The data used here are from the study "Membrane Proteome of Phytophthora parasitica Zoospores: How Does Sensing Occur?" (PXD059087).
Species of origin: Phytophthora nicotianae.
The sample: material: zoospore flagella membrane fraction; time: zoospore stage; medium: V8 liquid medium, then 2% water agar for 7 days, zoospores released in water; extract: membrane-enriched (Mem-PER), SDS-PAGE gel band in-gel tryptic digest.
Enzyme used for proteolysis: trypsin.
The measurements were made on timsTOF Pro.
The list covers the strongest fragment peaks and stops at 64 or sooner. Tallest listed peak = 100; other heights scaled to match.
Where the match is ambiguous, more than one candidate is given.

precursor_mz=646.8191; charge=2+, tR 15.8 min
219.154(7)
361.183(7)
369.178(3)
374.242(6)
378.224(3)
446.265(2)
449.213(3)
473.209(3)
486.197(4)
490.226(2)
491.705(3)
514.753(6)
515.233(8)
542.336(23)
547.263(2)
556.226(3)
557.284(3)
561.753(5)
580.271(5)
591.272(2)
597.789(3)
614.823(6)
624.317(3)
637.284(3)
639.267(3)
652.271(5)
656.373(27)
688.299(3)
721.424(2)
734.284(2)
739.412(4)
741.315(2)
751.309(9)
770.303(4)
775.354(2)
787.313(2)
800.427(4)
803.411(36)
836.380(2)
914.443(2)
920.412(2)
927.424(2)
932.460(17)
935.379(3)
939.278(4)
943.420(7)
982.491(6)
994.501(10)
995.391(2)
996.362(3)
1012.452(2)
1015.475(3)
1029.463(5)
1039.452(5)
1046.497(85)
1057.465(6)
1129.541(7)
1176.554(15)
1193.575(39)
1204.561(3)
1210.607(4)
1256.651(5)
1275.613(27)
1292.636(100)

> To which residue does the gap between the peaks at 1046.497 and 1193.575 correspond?
Gap 147.078: phenylalanine (F), residue mass 147.068.

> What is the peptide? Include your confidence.
VFNEM[Oxidation]NPANIK - near certain, 99%

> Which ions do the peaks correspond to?
  1292.636 parent
  1046.497 y9
  1193.575 y10
  803.411 y7
  656.373 y6
  542.336 y5
  932.460 y8
  1176.554 y10-NH3
  751.309 b6
  515.233 y9-NH3++
  361.183 b3
  514.753 y9-H2O++
  374.242 y3
  614.823 parent-CH4SO++
  1029.463 y9-NH3
  739.412 y7-CH4SO
  473.209 b4-NH3
  914.443 y8-H2O
  734.284 b6-NH3
  490.226 b4

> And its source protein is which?
glyceraldehyde-3-phosphate dehydrogenase (phosphorylating) (AM587_10015140, A0A0W8BFY8), residues 343 to 353; it is shared, with other genes numbering 7.

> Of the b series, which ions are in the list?
b3, b4 and b6.

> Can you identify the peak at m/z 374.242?
m/z 374.242 corresponds to y3, i.e. the last 3 residues (NIK), charge 1+.